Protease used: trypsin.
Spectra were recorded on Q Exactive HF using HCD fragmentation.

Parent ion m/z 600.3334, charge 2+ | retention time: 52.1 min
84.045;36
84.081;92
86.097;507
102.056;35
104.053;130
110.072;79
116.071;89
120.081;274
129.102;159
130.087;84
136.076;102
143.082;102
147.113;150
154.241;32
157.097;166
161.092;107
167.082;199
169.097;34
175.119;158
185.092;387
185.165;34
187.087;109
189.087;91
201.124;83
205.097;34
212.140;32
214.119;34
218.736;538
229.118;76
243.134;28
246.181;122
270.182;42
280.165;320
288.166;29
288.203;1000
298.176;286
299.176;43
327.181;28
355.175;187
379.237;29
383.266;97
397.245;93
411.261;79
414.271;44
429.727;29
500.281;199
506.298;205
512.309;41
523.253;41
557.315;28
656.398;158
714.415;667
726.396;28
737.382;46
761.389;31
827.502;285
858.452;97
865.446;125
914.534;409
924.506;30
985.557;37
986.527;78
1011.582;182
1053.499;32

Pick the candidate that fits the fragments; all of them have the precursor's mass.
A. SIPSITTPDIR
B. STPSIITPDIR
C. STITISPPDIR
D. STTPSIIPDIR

Candidate B.

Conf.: 99%
Peak annotations: imm L/I at 86.097, int(PS-CO) at 157.097, a2 at 161.092, int(PS-H2O) at 167.082, y1 at 175.119, int(PS) at 185.092, b2 at 189.087, int(SI) at 201.124, int(DI) at 229.118, int(PSI-H2O) at 280.165, y2 at 288.203, int(PSI) at 298.176, int(PSII) at 411.261, y4 at 500.281, y9++ at 506.298, int(PSIIT) at 512.309, y6 at 714.415, y7 at 827.502, y8 at 914.534, y9 at 1011.582